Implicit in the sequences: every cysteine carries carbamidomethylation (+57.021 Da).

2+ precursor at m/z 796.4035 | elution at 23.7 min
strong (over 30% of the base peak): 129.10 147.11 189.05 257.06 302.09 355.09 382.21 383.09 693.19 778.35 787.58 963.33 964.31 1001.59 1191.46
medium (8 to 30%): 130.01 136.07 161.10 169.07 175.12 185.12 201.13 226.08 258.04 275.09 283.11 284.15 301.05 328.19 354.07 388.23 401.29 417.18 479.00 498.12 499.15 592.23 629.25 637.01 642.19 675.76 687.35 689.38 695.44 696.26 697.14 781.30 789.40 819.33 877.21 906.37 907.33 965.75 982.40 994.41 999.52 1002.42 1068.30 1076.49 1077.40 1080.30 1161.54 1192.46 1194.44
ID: GMLVDLGSSTNEIQK
P(correct): 99%
Modifications: none
Calculated mass: 1590.7923 Da
Backbone bonds with an ion: 10 of 14
Protein match: Symplekin (Sym, Q8MSU4)
Taxon: Drosophila melanogaster
Measured neutral mass: 1590.792 Da
Residues whose order the peaks leave open: G1-M2, S9-E12
Annotation:
129.10	y1-H2O
147.11	y1
161.10	a2
189.05	b2
257.06	y2-H2O
275.09	y2
302.09	b3
383.09	b4-H2O
388.23	y3
401.29	b4 or y7-H2O^2
498.12	b5-H2O
629.25	b6
787.58	precursor-H2O^2
819.33	y7
906.37	y8
907.33	y8+i
963.33	y9
964.31	y9+i
1076.49	y10
1077.40	y10+i
1191.46	y11
1192.46	y11+i

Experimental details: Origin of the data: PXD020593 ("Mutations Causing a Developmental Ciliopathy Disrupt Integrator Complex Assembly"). The study's record names Drosophila melanogaster and Homo sapiens. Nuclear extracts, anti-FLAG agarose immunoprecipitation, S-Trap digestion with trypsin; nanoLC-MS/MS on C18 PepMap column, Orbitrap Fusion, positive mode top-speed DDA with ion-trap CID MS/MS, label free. Recorded for this sample: strain: S2. Peptides were generated by digestion with trypsin. Analysis was carried out on Orbitrap Fusion. Fragment masses are of low resolution, good to about 0.5 m/z.